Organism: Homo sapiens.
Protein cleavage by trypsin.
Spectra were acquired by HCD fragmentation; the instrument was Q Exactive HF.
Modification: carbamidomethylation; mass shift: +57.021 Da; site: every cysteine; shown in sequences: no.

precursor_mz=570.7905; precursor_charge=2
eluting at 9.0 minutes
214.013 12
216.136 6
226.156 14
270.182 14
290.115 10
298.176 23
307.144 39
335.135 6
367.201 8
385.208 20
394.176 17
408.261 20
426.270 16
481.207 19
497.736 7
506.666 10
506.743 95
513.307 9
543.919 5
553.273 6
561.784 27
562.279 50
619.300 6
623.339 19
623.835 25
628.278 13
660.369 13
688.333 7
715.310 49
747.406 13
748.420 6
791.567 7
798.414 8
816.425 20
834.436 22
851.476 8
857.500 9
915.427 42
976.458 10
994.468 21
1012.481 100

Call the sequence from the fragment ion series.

Neutral precursor mass: 1139.566 Da, from m/z 570.7905 at charge 2+.

y ions in order from the C-terminus, measured from water plus a proton (19.018):
y2 307.144: +288.126 = a gap, perhaps C(+57.02) + K
y3 394.176: +87.032 = S
y4 481.207: +87.031 = S
y5 628.278: +147.071 = F
y6 715.310: +87.032 = S
y(n) 915.427: +200.117 = a gap, perhaps L/I + S, or T + V
y(n) 1012.481: +97.054 = P
Whole peptide (MH+) minus the last y ion: 128.09 = K

The b-ion series, read from the N-terminus, with a start of 1.007 (one proton):
b2 226.156: +225.149 = a gap, perhaps K + P
b(n) 426.270: +200.114 = a gap, perhaps L/I + S, or T + V
b(n) 513.307: +87.037 = S
b(n) 660.369: +147.062 = F
b(n) 747.406: +87.037 = S
b(n) 834.436: +87.030 = S
b(n) 994.468: +160.032 = C(+57.02)
Step from the last b ion to MH+ less water: 128.10 = K

These steps get as far as KP(200.114 Da)SFSSCK, leaving the gaps open.

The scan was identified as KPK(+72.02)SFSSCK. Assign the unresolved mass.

K(+72.02) weighs 200.116, for the gap of 200.114.
The peptide's calculated mass is 1139.564 Da.

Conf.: highly likely
Peak identities: b2+ at 226.156, int PK(+72.02)-CO at 270.182, y2-NH3+ at 290.115, int PK(+72.02) at 298.176, y2+ at 307.144, int PK(+72.02)S-H2O at 367.201, int PK(+72.02)S at 385.208, y3+ at 394.176, b3-H2O+ at 408.261, b3+ at 426.270, y4+ at 481.207, b8++ at 497.736, y8++ at 506.743, b4+ at 513.307, p-H2O++ at 561.784, p-NH3++ at 562.279, y5+ at 628.278, b5+ at 660.369, y6+ at 715.310, b6+ at 747.406, b7-H2O+ at 816.425, b7+ at 834.436, y7+ at 915.427, b8-H2O+ at 976.458, b8+ at 994.468, y8+ at 1012.481